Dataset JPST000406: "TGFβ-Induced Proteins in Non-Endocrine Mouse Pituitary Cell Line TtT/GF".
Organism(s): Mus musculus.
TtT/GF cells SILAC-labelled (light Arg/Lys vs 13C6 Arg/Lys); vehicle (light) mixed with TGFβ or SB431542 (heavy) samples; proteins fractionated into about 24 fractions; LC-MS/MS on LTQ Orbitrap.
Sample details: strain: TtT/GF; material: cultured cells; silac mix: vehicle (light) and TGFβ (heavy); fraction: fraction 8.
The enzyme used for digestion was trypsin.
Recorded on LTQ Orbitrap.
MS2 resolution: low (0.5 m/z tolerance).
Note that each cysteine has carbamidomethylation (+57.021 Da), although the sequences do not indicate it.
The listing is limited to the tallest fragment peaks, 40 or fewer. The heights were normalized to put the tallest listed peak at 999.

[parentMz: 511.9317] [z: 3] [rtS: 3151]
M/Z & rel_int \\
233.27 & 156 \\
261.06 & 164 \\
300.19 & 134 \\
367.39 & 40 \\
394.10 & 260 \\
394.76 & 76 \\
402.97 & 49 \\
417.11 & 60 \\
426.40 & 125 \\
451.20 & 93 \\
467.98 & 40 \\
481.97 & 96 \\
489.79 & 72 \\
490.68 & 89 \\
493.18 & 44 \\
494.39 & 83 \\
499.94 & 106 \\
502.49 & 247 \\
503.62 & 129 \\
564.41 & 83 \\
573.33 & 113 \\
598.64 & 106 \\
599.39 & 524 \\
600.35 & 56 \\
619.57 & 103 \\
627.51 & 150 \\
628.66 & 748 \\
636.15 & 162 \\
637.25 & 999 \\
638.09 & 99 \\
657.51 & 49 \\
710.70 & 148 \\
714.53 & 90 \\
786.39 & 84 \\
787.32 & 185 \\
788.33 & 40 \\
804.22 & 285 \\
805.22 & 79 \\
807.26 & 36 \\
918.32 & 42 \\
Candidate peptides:
#1 LFQEDNGMPVHLK[+6.0201]	confident
Mods: a heavy SILAC label on K13
Elemental formula: C62[13C]6H106N18O20S
Calculated monoisotopic mass: 1532.7753 Da
Mass error: -1.3 ppm
Bonds covered: 8 of 12
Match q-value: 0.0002
Organism: Mus musculus
Measured neutral mass: 1532.773 Da
Order not fixed by the main ion series: E4-D5, V10-K13
Ions assigned: 502.49: y4; 599.39: y5 +P; 300.19: y5++; 787.32: y7 +GM; 451.20: y8++ +N; 573.33: y10++ +ED; 637.25: y11++ +Q; 710.70: y12++ +F; 261.06: b2 +LF; 804.22: b7; 467.98: b8++ +M; 564.41: y10-H2O++; 918.32: b8-NH3; 628.66: y11-H2O++ or y11-NH3++; 600.35: y5 iso1; 788.33: y7 iso1; 805.22: b7 iso1